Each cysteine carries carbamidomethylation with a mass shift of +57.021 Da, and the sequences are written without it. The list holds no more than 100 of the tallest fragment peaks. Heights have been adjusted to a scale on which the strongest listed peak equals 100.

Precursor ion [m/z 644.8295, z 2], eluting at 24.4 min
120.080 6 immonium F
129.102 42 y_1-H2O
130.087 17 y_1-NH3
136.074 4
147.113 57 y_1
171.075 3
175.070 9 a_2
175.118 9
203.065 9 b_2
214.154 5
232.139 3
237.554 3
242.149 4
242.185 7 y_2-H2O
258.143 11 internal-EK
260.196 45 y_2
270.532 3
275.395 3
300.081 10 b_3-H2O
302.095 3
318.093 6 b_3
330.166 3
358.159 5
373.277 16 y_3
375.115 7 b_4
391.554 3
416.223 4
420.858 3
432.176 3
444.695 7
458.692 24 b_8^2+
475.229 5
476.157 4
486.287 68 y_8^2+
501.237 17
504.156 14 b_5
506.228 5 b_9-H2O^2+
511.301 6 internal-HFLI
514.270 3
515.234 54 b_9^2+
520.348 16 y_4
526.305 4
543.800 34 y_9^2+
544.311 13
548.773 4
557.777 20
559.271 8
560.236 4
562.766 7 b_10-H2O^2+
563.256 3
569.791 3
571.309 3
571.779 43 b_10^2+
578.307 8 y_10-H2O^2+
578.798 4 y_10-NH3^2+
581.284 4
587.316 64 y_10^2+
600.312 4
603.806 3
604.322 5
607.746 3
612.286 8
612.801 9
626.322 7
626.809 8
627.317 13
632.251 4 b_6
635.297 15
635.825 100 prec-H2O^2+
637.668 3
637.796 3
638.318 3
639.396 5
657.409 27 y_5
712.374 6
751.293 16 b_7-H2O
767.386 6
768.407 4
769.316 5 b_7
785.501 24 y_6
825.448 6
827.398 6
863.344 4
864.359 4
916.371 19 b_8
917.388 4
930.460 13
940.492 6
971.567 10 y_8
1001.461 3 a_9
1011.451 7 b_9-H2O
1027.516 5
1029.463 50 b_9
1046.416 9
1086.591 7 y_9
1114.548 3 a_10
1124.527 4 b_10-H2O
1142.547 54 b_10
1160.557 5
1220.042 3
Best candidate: DSDGEKHFLIK
Probability correct: 99%
Modified residues: none | Molecular formula: C57H89N15O19 | Theoretical neutral mass: 1287.6459 Da | Observed mass: 1287.644 Da | Residues the ladder does not order: none

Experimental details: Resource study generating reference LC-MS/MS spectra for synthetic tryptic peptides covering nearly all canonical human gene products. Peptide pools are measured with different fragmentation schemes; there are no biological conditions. Sample conditions: run type: standard. The peptide ions were fragmented by HCD. The peptides are synthetic standards.